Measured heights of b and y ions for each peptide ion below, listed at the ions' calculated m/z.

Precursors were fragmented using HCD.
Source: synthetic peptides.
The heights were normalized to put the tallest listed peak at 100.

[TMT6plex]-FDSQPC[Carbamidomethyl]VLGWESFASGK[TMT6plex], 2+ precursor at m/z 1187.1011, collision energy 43
376.276=20 (y1+), 377.239=25 (b1+), 433.297=28 (y2+), 492.266=100 (b2+)
520.329=34 (y3+), 579.298=40 (b3+), 591.366=22 (y4+), 707.356=59 (b4+)
738.435=11 (y5+), 804.409=4 (b5+), 825.467=17 (y6+), 954.509=9 (y7+)
964.440=18 (b6+), 1063.508=8 (b7+), 1140.589=4 (y8+), 1176.592=5 (b8+)
1197.610=9 (y9+), 1233.614=4 (b9+), 1310.694=4 (y10+), 1409.763=1 (y11+)
1666.846=1 (y13+)

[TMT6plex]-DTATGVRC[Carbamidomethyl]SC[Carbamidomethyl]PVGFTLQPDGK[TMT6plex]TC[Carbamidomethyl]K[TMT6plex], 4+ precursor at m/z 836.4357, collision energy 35
345.197=19 (b1+), 376.276=11 (y1+), 421.909=1 (y7+++), 446.245=6 (b2+)
465.764=5 (b7++), 497.810=2 (y4++), 517.282=6 (b3+), 526.320=100 (y5++)
536.306=7 (y2+), 545.779=2 (b8++), 583.834=2 (y6++), 589.295=4 (b9++)
618.330=4 (b4+), 632.360=41 (y7++), 637.354=11 (y3+), 669.311=15 (b10++)
675.351=7 (b5+), 696.389=6 (y8++), 717.837=4 (b11++), 752.932=5 (y9++)
767.371=12 (b12++), 774.419=6 (b6+), 795.882=16 (b13++), 803.455=6 (y10++)
869.416=13 (b14++), 876.990=2 (y11++), 902.796=3 (b21+++), 905.500=9 (y12++)
919.940=19 (b15++), 966.499=1 (y22+++), 976.482=6 (b16++), 1000.182=3 (y23+++)
1003.561=6 (y14++), 1040.511=17 (b17++), 1051.633=5 (y5+), 1146.551=10 (b19++)
1166.660=2 (y6+), 1177.583=2 (b9+), 1263.713=14 (y7+)

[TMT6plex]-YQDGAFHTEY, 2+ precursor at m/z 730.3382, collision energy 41
182.081=4 (y1+), 393.234=26 (b1+), 521.292=18 (b2+), 524.756=2 (b7++)
549.230=2 (y4+), 575.280=2 (b8++), 636.319=61 (b3+), 693.341=64 (b4+)
764.378=100 (b5+), 911.446=38 (b6+)

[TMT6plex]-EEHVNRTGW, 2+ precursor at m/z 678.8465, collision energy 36
205.097=13 (y1+), 262.119=10 (y2+), 359.213=44 (b1+), 362.695=9 (b4++)
363.166=3 (y3+), 419.716=20 (b5++), 435.222=3 (y7++), 488.255=66 (b2+)
497.767=33 (b6++), 519.267=11 (y4+), 548.291=4 (b7++), 576.802=18 (b8++)
625.314=100 (b3+), 633.310=27 (y5+), 724.383=45 (b4+), 732.379=29 (y6+)
838.426=23 (b5+), 869.438=81 (y7+), 998.480=57 (y8+)

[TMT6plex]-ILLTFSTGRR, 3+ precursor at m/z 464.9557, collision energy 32
175.119=62 (y1+), 245.148=12 (y4++), 288.664=25 (y5++), 343.254=38 (b1+)
362.198=25 (y6++), 388.242=12 (y3+), 412.722=12 (y7++), 456.338=100 (b2+)
489.289=25 (y4+), 525.806=38 (y9++), 569.422=88 (b3+), 576.321=38 (y5+)
609.874=38 (b9++), 670.470=75 (b4+), 723.390=12 (y6+)

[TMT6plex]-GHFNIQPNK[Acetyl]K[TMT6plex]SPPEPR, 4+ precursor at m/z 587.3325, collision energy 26
272.172=22 (y2+), 286.163=4 (b3++), 298.164=2 (y5++), 343.185=62 (b4++)
399.727=35 (b5++), 424.251=11 (b2+), 463.756=55 (b6++), 474.275=19 (y10+++)
498.267=2 (y4+), 516.961=2 (y11+++), 520.309=3 (y7++), 555.659=2 (b10+++)
571.319=4 (b3+), 584.670=2 (b11+++), 595.320=5 (y5+), 605.361=3 (y8++)
662.383=3 (y9++), 682.352=2 (y6+), 685.362=5 (b4+), 687.379=1 (y15+++)
692.386=2 (b14+++), 710.909=100 (y10++), 774.938=12 (y11++), 798.446=6 (b5+)
831.480=4 (y12++), 832.985=1 (b10++), 876.501=1 (b11++), 888.502=2 (y13++)
926.505=4 (b6+)

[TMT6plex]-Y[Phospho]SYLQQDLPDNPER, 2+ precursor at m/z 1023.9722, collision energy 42
175.119=77 (y1+), 401.214=32 (y3+), 473.200=37 (b1+), 515.257=100 (y4+)
560.232=24 (b2+), 630.284=5 (y5+), 723.295=40 (b3+), 727.337=22 (y6+)
836.379=23 (b4+), 840.421=56 (y7+), 955.448=5 (y8+), 964.438=16 (b5+)
1083.506=5 (y9+), 1092.496=5 (b6+), 1207.523=23 (b7+)

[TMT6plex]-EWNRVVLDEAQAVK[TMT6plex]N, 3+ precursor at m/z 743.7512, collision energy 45
133.061=23 (y1+), 359.213=92 (b1+), 408.222=54 (b4++), 457.756=8 (b5++)
490.319=54 (y2+), 507.290=19 (b6++), 545.292=42 (b2+), 563.832=15 (b7++)
589.387=24 (y3+), 621.346=100 (b8++), 659.335=28 (b3+), 660.424=19 (y4+)
685.867=38 (b9++), 721.385=20 (b10++), 785.415=29 (b11++), 815.436=22 (b4+)
1013.573=12 (b6+), 1241.684=10 (b8+), 1370.727=8 (b9+)

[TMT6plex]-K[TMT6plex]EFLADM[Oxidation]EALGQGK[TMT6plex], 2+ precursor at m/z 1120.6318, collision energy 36
376.276=25 (y1+), 433.297=52 (y2+), 561.356=21 (y3+), 587.428=44 (b1+)
618.377=69 (y4+), 655.365=1 (b7++), 716.471=39 (b2+), 719.886=3 (b8++)
731.461=27 (y5+), 755.405=5 (b9++), 802.498=34 (y6+), 811.947=2 (b10++)
863.539=31 (b3+), 931.541=16 (y7+), 976.623=36 (b4+), 1047.660=27 (b5+)
1078.576=12 (y8+), 1162.687=100 (b6+), 1193.603=4 (y9+), 1264.641=6 (y10+)
1309.723=2 (b7+), 1377.724=2 (y11+), 1509.802=4 (b9+), 1524.793=2 (y12+)
1622.886=3 (b10+), 1653.836=2 (y13+)

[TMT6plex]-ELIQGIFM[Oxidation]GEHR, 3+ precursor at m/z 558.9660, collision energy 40
156.593=1 (y2++), 175.119=28 (y1+), 249.625=1 (y4++), 312.178=33 (y2+)
323.142=3 (y5++), 359.213=45 (b1+), 396.677=4 (y6++), 441.220=3 (y3+)
472.297=100 (b2+), 498.242=32 (y4+), 585.381=64 (b3+), 645.277=11 (y5+)
713.440=26 (b4+), 770.461=61 (b5+), 792.346=12 (y6+), 883.545=8 (b6+)

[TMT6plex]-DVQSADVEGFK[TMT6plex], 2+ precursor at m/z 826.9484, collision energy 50
345.197=100 (b1+), 376.276=11 (y1+), 444.266=16 (b2+), 523.344=2 (y2+)
572.324=11 (b3+), 580.366=4 (y3+), 659.356=4 (b4+), 709.408=1 (y4+)
730.393=1 (b5+), 845.420=8 (b6+)